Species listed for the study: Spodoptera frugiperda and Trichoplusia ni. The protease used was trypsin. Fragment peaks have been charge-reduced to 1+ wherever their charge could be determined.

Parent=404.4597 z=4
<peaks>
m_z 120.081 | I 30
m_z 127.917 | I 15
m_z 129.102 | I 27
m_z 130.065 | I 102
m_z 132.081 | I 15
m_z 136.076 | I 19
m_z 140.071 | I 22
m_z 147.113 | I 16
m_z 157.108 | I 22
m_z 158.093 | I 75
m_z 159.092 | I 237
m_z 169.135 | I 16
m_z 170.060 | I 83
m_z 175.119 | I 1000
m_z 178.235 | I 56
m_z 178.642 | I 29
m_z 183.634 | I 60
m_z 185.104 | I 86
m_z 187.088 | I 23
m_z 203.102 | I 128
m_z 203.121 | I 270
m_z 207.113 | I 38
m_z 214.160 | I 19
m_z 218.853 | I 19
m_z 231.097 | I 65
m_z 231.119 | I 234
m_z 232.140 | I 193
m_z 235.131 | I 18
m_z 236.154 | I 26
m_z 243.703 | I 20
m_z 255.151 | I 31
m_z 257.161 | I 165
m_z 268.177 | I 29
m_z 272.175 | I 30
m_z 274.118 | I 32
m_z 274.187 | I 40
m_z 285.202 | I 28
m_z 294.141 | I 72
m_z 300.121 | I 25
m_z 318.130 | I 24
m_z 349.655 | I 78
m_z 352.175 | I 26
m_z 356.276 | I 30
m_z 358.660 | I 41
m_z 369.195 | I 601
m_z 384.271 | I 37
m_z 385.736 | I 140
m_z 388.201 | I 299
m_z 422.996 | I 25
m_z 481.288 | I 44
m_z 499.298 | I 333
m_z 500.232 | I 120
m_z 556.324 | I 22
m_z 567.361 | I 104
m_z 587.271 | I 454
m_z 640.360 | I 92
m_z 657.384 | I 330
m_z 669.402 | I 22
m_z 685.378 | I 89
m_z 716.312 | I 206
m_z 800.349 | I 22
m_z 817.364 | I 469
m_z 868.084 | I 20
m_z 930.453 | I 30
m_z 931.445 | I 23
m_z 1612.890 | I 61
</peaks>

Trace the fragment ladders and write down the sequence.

Taking the precursor at m/z 404.4597 with its charge of 4+, we get a neutral mass of 1613.810 Da.

y series, C-terminal end first, starting from the mass of water plus a proton (19.018):
y1 175.119: +156.101 = R
y2 232.140: +57.021 = G
y3 369.195: +137.055 = H
y4 500.232: +131.037 = M
y5 587.271: +87.039 = S
y6 716.312: +129.041 = E
y7 817.364: +101.052 = T
y8 930.453: +113.089 = L/I
MH+ minus the last y ion: 684.36 = a gap, not read here

b ions read from the N-terminal end; the starting point is a proton (1.007):
b2 285.202: +284.195 = a mass that would fit K + R
b3 384.271: +99.069 = V
b4 499.298: +115.027 = D
b5 685.378: +186.080 = W

That gives [284.195]VDWLTESMHGR; these steps do not settle the rest. Leu and Ile weigh the same, so both are written L.

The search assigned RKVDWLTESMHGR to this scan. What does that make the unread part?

The gap of 284.195 is RK, calculated 284.196.
Peptide mass: 1613.810 Da (calculated).

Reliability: 0.99
Fragment assignments:
157.11 y1-H2O
158.09 y1-NH3
159.09 imm(W)
175.12 y1
183.63 b3-H2O++
185.10 y3++
203.10 int(TE-CO)
231.10 int(TE)
232.14 y2
268.18 b2-NH3
285.20 b2
294.14 y5++
300.12 int(TES-H2O)
318.13 int(TES)
349.66 y6-H2O++
352.18 y3-NH3
356.28 a3
358.66 y6++
369.20 y3
384.27 b3
481.29 b4-H2O
499.30 b4
500.23 y4
587.27 y5
657.38 a5
685.38 b5
716.31 y6
817.36 y7
930.45 y8